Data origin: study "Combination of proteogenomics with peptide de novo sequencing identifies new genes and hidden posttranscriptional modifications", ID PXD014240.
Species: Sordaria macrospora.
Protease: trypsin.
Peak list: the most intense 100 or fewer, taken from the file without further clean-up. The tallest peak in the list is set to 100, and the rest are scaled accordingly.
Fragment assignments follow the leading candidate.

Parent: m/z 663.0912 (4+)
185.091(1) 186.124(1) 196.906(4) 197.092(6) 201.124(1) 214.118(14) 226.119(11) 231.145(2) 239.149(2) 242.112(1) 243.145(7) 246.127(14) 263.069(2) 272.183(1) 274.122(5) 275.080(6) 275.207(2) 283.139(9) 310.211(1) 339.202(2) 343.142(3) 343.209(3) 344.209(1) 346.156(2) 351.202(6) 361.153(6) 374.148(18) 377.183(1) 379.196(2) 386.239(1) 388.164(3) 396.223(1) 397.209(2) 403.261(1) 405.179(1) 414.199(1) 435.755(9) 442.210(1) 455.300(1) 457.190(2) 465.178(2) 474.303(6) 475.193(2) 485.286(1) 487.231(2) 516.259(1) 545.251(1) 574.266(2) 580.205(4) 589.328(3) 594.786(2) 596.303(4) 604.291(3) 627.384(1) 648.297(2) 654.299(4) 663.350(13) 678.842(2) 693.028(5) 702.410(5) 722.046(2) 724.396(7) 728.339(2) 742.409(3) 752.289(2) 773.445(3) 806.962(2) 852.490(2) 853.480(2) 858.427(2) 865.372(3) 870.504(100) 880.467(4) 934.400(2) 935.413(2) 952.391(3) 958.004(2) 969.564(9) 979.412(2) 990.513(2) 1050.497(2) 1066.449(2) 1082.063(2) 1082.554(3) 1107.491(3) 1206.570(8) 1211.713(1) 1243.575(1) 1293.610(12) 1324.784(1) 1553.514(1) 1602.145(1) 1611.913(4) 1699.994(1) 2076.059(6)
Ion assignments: y2 +KK (275.207); y3 +Q (403.261); y4 +A (474.303); y5 +D (589.328); y6 +L (702.410); y7 +A (773.445); y8 +P (870.504); y8 2+ (435.755); y9 +V (969.564); y9 2+ (485.286); y11 +NK (1211.713); y12 +L (1324.784); y15 +DTA (1611.913); y19 (2076.059); y20 2+ +S (1082.063); b2 +VN (214.118); b3 +C(+57.02) (374.148); b4 +I (487.231); b5 +S (574.266); b7 +PG (728.339); y3-NH3 (386.239); y8-H2O (852.490); y8-NH3 (853.480); b2-NH3 (197.092); b6-NH3 (654.299); a2 (186.124); a3 (346.156); SP internal (185.091); IS internal (201.124); SPG internal (242.112); NK internal (243.145); C(+57.02)I-CO internal (246.127); M(+15.99)D internal (263.069); C(+57.02)I internal (274.122); NC(+57.02) internal (275.080); C(+57.02)IS-H2O internal (343.142); C(+57.02)IS internal (361.153); NC(+57.02)I internal (388.164); PALD internal (397.209); SPGY internal (405.179); LNKV internal (455.300); PGYM(+15.99) internal (465.178); NC(+57.02)IS internal (475.193); PGYM(+15.99)D internal (580.205); PALDAQ internal (596.303)
Leading candidate: VNC(+57.02)ISPGYM(+15.99)DTALNKVPALDAQKK (almost certain, 99%)
Modifications: carbamidomethylation on C3 and oxidation on M9
Calculated mass: 2648.3302 Da
Precursor mass error: +2.1 ppm
Matched intensity: 65%
Backbone bonds with an ion: 16 of 23
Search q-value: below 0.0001
Protein: D-arabinitol 2-dehydrogenase (SMACR_06320, A0A8S8ZYX7)
Position in protein: 295-318
Organism: Sordaria macrospora
Order not shown by the fragments: V1-N2, P6-G7, Y8-M9, D10-A12, N14-K15